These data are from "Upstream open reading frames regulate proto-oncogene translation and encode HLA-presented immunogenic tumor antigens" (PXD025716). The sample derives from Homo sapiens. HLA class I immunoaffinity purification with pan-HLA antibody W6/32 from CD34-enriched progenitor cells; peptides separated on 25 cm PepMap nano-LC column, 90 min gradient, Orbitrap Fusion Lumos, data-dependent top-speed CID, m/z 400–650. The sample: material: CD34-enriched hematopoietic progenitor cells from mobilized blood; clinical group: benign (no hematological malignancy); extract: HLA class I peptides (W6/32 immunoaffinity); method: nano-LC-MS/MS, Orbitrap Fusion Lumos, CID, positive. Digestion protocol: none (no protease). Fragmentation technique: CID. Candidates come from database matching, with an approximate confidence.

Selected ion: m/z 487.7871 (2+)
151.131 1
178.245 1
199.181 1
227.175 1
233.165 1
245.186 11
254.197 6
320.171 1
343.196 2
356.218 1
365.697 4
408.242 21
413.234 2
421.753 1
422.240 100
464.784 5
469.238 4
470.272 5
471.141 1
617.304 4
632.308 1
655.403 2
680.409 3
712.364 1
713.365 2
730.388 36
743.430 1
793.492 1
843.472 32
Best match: YRAPEIIL
Posterior probability: 45%
Next best: YRAPEILL (prob. 25%); YRAPEIII (prob. 20%)
The sequence fits with Ile and with Leu.
Measured neutral mass: 973.560 Da
Peak annotations, assuming the first: 245.186 = y2+ | 655.403 = y6+ | 320.171 = b2+ | 617.304 = b5+ | 730.388 = b6+ | 365.697 = b6++ | 843.472 = b7+ | 422.240 = b7++ | 227.175 = y2-H2O+ | 793.492 = y7-H2O+ | 713.365 = b6-NH3+ | 413.234 = b7-H2O++ | 356.218 = internal EII